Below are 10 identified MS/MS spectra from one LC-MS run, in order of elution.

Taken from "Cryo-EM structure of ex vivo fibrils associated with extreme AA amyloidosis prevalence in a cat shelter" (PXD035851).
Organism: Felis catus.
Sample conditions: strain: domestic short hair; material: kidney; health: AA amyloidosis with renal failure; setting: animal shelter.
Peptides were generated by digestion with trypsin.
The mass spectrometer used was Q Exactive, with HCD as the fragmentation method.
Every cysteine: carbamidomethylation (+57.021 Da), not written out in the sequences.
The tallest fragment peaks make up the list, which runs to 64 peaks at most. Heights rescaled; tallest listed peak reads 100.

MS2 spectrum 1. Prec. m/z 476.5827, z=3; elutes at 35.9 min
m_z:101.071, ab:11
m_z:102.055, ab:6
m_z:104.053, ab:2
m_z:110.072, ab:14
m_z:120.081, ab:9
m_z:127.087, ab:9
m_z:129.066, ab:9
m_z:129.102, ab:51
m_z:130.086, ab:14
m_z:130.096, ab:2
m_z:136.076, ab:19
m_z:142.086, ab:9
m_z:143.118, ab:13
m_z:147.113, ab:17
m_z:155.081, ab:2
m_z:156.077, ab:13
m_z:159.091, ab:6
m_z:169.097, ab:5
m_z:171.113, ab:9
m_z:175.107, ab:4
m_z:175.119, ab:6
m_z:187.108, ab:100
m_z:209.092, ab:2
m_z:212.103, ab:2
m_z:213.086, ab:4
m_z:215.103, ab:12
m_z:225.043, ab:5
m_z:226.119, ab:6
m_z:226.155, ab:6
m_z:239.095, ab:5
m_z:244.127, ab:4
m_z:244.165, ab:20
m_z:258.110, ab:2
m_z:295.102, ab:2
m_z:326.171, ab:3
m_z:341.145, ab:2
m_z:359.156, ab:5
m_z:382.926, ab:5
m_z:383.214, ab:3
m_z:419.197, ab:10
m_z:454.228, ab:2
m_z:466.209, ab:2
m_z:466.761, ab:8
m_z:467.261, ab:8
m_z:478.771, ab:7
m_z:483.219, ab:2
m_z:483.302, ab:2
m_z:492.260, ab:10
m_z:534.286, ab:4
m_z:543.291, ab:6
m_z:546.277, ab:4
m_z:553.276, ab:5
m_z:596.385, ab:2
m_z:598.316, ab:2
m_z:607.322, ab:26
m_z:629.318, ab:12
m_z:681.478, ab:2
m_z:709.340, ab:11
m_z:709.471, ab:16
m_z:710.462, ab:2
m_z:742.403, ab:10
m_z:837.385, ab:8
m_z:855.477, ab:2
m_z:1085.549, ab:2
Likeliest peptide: DVGAETLLHGCKK 99%
Matched peaks: 147.113 (y1+); 492.260 (y4+); 629.318 (y5+); 742.403 (y6+); 478.771 (y8++); 543.291 (y9++); 607.322 (y11++); 215.103 (b2+); 129.102 (y1-H2O+); 130.086 (y1-NH3+); 534.286 (y9-H2O++); 598.316 (y11-H2O++); 187.108 (a2+); 244.127 (a3+); 101.071 (internal GA-CO); 129.066 (internal GA); 258.110 (internal GAE); 359.156 (internal GAET); 102.055 (E immonium); 110.072 (H immonium)

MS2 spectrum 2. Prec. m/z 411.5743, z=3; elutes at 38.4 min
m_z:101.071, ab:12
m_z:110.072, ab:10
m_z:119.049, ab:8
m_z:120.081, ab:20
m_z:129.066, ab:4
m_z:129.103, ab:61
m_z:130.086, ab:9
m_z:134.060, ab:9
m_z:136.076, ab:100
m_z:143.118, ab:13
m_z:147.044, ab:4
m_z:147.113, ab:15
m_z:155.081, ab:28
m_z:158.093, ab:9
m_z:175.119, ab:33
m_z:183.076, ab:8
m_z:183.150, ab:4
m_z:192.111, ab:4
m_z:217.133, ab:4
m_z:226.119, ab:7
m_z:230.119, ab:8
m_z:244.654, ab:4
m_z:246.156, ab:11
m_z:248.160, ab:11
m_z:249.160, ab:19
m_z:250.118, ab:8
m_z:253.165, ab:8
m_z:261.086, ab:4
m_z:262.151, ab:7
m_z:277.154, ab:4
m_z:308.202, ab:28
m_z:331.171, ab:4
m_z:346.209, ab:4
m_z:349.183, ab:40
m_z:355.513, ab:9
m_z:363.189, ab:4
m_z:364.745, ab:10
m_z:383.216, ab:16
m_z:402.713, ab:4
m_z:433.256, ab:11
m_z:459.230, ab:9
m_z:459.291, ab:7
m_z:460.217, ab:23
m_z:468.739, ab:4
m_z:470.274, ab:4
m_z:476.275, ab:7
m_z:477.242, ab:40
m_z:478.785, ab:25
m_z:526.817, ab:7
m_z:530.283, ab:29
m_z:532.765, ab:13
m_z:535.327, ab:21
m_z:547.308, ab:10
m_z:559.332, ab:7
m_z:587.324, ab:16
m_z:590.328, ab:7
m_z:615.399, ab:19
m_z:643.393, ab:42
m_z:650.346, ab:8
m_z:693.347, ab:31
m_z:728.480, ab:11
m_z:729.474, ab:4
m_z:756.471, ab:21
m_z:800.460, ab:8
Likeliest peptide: YLRPLLQSSR 99%
Matched peaks: 175.119 (y1+); 262.151 (y2+); 349.183 (y3+); 477.242 (y4+); 590.328 (y5+); 800.460 (y7+); 478.785 (y8++); 535.327 (y9++); 277.154 (b2+); 433.256 (b3+); 217.133 (b3++); 643.393 (b5+); 756.471 (b6+); 158.093 (y1-NH3+); 331.171 (y3-H2O+); 459.230 (y4-H2O+); 460.217 (y4-NH3+); 230.119 (y4-H2O++); 470.274 (y8-NH3++); 526.817 (y9-NH3++); 249.160 (a2+); 615.399 (a5+); 728.480 (a6+); 101.071 (Q immonium); 136.076 (Y immonium)

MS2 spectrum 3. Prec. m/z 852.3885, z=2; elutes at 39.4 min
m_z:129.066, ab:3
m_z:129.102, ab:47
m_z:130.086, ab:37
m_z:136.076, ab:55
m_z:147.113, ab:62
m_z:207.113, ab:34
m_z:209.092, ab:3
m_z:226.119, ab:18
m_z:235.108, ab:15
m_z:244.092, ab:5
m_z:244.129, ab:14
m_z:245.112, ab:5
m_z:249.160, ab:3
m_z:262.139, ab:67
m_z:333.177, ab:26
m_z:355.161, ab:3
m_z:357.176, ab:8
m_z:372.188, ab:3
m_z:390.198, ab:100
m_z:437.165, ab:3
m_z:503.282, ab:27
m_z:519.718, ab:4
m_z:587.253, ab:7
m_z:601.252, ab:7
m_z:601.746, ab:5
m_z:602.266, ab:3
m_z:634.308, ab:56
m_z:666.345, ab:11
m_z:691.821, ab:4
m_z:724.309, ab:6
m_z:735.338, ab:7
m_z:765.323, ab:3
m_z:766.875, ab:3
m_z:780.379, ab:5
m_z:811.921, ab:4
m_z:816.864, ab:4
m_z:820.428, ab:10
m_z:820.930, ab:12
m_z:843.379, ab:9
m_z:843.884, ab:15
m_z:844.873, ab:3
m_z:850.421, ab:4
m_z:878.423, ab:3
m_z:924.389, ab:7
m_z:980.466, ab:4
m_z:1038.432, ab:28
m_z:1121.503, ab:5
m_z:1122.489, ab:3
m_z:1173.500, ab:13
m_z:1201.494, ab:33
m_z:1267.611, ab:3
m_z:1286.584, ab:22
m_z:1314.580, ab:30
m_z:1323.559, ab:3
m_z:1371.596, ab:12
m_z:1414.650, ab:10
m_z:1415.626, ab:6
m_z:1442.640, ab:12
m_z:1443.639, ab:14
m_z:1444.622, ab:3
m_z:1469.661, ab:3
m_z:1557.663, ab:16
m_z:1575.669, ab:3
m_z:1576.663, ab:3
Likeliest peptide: AYSDMREANYIGADK 99%
Matched peaks: 147.113 (y1+); 262.139 (y2+); 333.177 (y3+); 390.198 (y4+); 503.282 (y5+); 666.345 (y6+); 980.466 (y9+); 1267.611 (y11+); 634.308 (y11++); 691.821 (y12++); 1469.661 (y13+); 735.338 (y13++); 816.864 (y14++); 235.108 (b2+); 437.165 (b4+); 724.309 (b6+); 924.389 (b8+); 1038.432 (b9+); 519.718 (b9++); 1201.494 (b10+); 601.252 (b10++); 1314.580 (b11+); 1371.596 (b12+); 1442.640 (b13+); 1557.663 (b14+); 129.102 (y1-H2O+); 130.086 (y1-NH3+); 244.129 (y2-H2O+); 245.112 (y2-NH3+); 372.188 (y4-H2O+); 207.113 (a2+); 1173.500 (a10+); 1286.584 (a11+); 1414.650 (a13+); 843.379 (parent-H2O++); 129.066 (internal GA); 244.092 (internal GAD); 357.176 (internal IGAD); 136.076 (Y immonium); 843.884 (parent-H2O++ 13C); 1443.639 (b13+ 13C)

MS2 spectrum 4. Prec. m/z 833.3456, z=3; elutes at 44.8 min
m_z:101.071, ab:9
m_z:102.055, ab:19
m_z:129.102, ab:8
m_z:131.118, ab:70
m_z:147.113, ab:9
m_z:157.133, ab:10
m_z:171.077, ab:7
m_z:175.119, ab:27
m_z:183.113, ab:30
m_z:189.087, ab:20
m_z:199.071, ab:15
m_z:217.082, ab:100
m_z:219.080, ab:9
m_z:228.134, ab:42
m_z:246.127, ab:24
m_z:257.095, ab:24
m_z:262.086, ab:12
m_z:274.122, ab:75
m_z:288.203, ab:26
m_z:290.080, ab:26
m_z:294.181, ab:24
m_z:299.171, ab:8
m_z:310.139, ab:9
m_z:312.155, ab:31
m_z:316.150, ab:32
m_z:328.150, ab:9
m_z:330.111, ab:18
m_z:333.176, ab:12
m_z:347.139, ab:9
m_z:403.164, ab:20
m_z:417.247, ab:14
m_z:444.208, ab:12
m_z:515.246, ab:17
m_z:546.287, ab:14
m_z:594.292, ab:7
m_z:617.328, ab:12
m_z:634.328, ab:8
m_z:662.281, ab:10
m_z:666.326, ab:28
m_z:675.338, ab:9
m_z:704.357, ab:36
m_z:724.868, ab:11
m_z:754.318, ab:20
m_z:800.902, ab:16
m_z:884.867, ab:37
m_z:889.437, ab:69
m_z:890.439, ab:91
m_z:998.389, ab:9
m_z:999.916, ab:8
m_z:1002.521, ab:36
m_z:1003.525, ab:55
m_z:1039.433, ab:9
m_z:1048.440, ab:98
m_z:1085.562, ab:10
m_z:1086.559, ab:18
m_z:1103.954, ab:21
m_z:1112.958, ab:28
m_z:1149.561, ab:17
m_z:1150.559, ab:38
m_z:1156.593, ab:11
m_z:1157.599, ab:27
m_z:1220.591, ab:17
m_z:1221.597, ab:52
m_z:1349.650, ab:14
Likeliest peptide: LCEPTEPCRDLEEDCGNEFK 90%
Matched peaks: 147.113 (y1+); 294.181 (y2+); 594.292 (y5+); 754.318 (y6+); 998.389 (y8+); 884.867 (y14++); 999.916 (y16++); 1048.440 (y17++); 1112.958 (y18++); 274.122 (b2+); 403.164 (b3+); 129.102 (y1-H2O+); 1039.433 (y17-H2O++); 1103.954 (y18-H2O++); 246.127 (a2+); 310.139 (internal EPT-H2O); 328.150 (internal EPT); 102.055 (E immonium)
Likely interfering peptide: SEVQAM[+15.9949]LGQSAEELR, charge 2, m/z 832.40; its peaks: 175.119 (y1+); 217.082 (b2+); 288.203 (y2+); 316.150 (b3+); 417.247 (y3+); 444.208 (b4+); 515.246 (b5+); 546.287 (y4+); 617.328 (y5+); 662.281 (b6+); 704.357 (y6+); 889.437 (y8+); 1002.521 (y9+); 1149.561 (y10+); 1220.591 (y11+)

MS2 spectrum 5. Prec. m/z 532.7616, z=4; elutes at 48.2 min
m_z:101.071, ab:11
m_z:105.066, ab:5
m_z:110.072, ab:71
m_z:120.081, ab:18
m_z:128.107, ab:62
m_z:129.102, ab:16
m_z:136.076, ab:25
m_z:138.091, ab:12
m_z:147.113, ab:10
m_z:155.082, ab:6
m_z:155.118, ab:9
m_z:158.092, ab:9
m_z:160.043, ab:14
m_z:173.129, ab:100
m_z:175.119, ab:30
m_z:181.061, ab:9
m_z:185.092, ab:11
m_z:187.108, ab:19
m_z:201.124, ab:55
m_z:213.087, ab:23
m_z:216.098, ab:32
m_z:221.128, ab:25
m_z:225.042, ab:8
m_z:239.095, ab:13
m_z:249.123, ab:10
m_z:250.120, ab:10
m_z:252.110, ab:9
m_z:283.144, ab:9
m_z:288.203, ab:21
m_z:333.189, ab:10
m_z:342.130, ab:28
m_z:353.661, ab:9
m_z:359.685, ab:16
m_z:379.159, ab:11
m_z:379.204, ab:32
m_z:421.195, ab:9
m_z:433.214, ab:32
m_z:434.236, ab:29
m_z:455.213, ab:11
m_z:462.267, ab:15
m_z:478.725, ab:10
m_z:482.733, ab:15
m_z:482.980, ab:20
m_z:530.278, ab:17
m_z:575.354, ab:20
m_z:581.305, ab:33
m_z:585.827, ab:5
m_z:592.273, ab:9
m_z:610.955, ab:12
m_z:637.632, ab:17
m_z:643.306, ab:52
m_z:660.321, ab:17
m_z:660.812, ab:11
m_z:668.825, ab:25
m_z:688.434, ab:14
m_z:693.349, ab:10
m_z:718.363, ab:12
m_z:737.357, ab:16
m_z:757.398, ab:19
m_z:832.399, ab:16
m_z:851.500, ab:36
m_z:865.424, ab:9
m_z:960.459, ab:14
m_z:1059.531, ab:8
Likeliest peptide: VTPDELHNYVQNHFTSAR 99%
Matched peaks: 175.119 (y1+); 333.189 (y3+); 434.236 (y4+); 581.305 (y5+); 718.363 (y6+); 359.685 (y6++); 832.399 (y7+); 960.459 (y8+); 1059.531 (y9+); 668.825 (y11++); 737.357 (y12++); 610.955 (y15+++); 643.306 (y16+++); 482.733 (y16++++); 201.124 (b2+); 158.092 (y1-NH3+); 173.129 (a2+); 185.092 (internal PD-CO); 213.087 (internal PD); 221.128 (internal FT-CO); 249.123 (internal FT); 252.110 (internal HN); 342.130 (internal PDE); 455.213 (internal PDEL); 592.273 (internal PDELH); 101.071 (Q immonium); 110.072 (H immonium); 120.081 (F immonium); 136.076 (Y immonium); 482.980 (y16++++ 13C)

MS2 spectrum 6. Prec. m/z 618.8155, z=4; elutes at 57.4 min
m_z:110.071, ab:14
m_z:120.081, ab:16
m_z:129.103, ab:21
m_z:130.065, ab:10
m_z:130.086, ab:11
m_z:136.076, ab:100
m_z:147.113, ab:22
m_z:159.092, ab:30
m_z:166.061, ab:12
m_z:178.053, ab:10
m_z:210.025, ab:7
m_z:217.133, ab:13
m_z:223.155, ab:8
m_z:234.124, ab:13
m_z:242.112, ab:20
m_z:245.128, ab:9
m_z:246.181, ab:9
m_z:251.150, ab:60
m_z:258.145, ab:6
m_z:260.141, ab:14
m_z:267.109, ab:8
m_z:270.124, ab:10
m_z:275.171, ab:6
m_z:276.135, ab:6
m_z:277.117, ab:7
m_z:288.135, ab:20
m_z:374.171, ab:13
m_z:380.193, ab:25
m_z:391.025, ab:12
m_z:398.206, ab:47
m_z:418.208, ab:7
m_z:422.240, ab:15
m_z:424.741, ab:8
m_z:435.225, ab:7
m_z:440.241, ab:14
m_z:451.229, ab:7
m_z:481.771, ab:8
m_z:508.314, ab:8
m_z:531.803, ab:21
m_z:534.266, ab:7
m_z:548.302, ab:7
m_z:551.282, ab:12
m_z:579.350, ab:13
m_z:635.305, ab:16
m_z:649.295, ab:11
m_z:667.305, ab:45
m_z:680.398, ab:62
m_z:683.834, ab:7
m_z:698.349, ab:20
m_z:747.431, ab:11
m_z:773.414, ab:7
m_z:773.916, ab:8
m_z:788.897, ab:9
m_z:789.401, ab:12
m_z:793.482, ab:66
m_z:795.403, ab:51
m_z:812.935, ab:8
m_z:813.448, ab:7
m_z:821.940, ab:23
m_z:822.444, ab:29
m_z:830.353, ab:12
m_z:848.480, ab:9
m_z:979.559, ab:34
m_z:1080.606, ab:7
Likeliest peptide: LHEATDYPWRPPLTPFEFQK 99%
Matched peaks: 147.113 (y1+); 275.171 (y2+); 422.240 (y3+); 551.282 (y4+); 698.349 (y5+); 795.403 (y6+); 398.206 (y6++); 773.414 (y12++); 821.940 (y13++); 548.302 (y13+++); 251.150 (b2+); 380.193 (b3+); 451.229 (b4+); 667.305 (b6+); 635.305 (b10++); 683.834 (b11++); 788.897 (b13++); 129.103 (y1-H2O+); 130.086 (y1-NH3+); 258.145 (y2-NH3+); 812.935 (y13-H2O++); 534.266 (b5-H2O+); 649.295 (b6-H2O+); 223.155 (a2+); 217.133 (internal PF-CO); 245.128 (internal PF); 267.109 (internal HE); 276.135 (internal FQ); 277.117 (internal FE); 374.171 (internal PFE); 440.241 (internal PWR); 747.431 (internal PWRPPL); 110.071 (H immonium); 120.081 (F immonium); 136.076 (Y immonium); 159.092 (W immonium); 773.916 (y12++ 13C); 789.401 (b13++ 13C); 822.444 (y13++ 13C)

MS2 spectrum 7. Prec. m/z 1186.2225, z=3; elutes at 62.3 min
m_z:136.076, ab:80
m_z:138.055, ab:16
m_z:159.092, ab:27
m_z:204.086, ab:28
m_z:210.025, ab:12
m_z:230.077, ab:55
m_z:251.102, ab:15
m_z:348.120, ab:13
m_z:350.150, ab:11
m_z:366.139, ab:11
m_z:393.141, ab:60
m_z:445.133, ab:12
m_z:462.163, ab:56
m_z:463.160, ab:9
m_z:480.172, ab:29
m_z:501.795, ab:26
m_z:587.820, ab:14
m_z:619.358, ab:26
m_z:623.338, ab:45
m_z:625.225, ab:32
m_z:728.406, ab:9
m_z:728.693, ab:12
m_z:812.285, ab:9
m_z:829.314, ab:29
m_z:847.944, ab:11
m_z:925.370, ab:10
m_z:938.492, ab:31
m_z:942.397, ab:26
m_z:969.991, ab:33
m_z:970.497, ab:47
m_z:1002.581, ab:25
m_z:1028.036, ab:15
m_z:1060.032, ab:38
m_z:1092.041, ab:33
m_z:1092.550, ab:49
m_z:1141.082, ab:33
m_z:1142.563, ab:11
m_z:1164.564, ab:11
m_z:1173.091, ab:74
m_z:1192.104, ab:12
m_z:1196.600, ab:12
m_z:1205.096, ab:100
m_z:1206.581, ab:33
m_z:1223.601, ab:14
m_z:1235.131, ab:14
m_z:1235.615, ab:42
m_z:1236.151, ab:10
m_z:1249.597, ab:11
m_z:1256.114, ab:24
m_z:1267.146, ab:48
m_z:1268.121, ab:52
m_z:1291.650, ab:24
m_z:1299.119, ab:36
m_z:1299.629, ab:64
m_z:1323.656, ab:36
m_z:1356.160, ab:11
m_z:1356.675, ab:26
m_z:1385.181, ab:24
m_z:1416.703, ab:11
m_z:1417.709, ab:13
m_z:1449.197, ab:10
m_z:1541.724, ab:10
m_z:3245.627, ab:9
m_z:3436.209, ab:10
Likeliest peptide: NDYSYWLSTPEPMPMSMAPIAGDNIRPFISR 90%
Matched peaks: 619.358 (y5+); 1002.581 (y8+); 501.795 (y8++); 587.820 (y10++); 623.338 (y11++); 728.406 (y13++); 230.077 (b2+); 393.141 (b3+); 480.172 (b4+); 829.314 (b6+); 942.397 (b7+); 1092.041 (y20-H2O++); 1092.550 (y20-NH3++); 1205.096 (y22-H2O++); 1256.114 (y23-NH3++); 1299.629 (y24-NH3++); 1356.160 (y25-NH3++); 1449.197 (y26-NH3++); 462.163 (b4-H2O+); 625.225 (b5-H2O+); 812.285 (b6-NH3+); 925.370 (b7-NH3+); 251.102 (internal YS); 350.150 (internal YW); 136.076 (Y immonium); 159.092 (W immonium)

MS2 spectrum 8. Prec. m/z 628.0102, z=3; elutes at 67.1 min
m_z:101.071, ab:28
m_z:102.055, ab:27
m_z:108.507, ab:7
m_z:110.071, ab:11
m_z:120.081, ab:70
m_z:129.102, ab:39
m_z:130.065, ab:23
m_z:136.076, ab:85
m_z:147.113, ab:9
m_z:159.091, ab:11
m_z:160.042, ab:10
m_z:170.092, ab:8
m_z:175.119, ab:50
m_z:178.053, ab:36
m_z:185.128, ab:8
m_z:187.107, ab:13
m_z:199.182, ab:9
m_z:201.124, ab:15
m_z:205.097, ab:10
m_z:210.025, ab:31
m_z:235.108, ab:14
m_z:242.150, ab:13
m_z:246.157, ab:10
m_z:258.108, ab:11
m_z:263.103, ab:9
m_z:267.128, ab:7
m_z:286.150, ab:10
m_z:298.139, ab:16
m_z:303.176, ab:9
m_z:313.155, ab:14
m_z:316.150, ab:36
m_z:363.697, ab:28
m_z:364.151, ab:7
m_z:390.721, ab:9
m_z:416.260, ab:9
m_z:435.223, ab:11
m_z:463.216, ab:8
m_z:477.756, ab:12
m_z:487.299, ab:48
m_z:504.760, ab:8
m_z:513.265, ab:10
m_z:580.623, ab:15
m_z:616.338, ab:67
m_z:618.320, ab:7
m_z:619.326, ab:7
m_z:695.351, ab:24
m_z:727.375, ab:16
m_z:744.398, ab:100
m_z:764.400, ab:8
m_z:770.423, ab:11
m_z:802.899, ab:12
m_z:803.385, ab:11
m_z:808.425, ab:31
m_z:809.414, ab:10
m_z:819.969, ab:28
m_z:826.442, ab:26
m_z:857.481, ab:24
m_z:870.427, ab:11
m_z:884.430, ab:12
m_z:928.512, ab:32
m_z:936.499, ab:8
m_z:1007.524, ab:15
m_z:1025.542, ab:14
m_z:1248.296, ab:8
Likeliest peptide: ENVDRVIQALQEALQR 99%
Matched peaks: 175.119 (y1+); 303.176 (y2+); 416.260 (y3+); 487.299 (y4+); 616.338 (y5+); 744.398 (y6+); 857.481 (y7+); 928.512 (y8+); 770.423 (y13++); 819.969 (y14++); 826.442 (b7+); 477.756 (b8++); 1025.542 (b9+); 513.265 (b9++); 286.150 (y2-NH3+); 727.375 (y6-NH3+); 363.697 (y6-H2O++); 695.351 (b6-H2O+); 808.425 (b7-H2O+); 809.414 (b7-NH3+); 936.499 (b8-H2O+); 1007.524 (b9-H2O+); 504.760 (b9-NH3++); 102.055 (a1+); 185.128 (internal AL); 242.150 (internal IQ); 258.108 (internal QE); 101.071 (Q immonium)

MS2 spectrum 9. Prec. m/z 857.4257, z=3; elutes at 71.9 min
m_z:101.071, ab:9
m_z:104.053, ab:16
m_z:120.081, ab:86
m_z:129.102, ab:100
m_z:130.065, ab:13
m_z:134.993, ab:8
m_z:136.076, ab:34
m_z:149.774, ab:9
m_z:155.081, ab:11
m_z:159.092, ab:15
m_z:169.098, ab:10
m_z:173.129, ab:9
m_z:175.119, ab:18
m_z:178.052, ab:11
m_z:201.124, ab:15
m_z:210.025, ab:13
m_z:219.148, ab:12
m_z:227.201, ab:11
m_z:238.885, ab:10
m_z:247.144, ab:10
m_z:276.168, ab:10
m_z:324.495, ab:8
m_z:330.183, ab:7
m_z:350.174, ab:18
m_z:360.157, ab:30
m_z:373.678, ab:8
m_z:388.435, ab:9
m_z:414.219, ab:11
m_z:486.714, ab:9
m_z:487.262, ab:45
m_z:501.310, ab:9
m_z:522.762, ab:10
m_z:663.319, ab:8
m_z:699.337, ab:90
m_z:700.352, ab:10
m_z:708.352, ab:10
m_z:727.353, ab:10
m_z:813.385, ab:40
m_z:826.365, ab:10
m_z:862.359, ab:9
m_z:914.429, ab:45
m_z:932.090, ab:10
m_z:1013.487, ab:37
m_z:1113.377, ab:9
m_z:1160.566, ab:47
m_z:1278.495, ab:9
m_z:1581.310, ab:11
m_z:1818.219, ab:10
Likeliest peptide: FFKPGMPFDLMVFVTNPDGSPAR 90%
Matched peaks: 175.119 (y1+); 487.262 (y5+); 699.337 (y7+); 350.174 (y7++); 813.385 (y8+); 914.429 (y9+); 1160.566 (y11+); 708.352 (b6+); 155.081 (internal PG); 169.098 (internal PA); 173.129 (internal VT-CO); 201.124 (internal VT); 219.148 (internal VF-CO); 247.144 (internal VF); 276.168 (internal FK); 360.157 (internal PFD); 414.219 (internal KPGM); 104.053 (M immonium); 120.081 (F immonium)

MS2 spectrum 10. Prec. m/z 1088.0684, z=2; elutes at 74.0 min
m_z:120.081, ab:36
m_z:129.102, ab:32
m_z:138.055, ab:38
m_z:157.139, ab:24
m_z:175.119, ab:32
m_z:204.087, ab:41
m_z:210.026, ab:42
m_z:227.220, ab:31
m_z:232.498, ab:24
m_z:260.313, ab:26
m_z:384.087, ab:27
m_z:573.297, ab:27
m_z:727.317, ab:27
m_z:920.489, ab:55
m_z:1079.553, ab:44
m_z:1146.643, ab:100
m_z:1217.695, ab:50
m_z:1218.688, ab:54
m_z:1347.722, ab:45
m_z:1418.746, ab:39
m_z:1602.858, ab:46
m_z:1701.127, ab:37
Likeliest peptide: KSDLEANAEALIEEINFLR 90%
Matched peaks: 175.119 (y1+); 920.489 (y7+); 1146.643 (y9+); 1217.695 (y10+); 1602.858 (y14+); 573.297 (b5+); 1079.553 (parent-NH3++); 120.081 (F immonium); 1218.688 (y10+ 13C)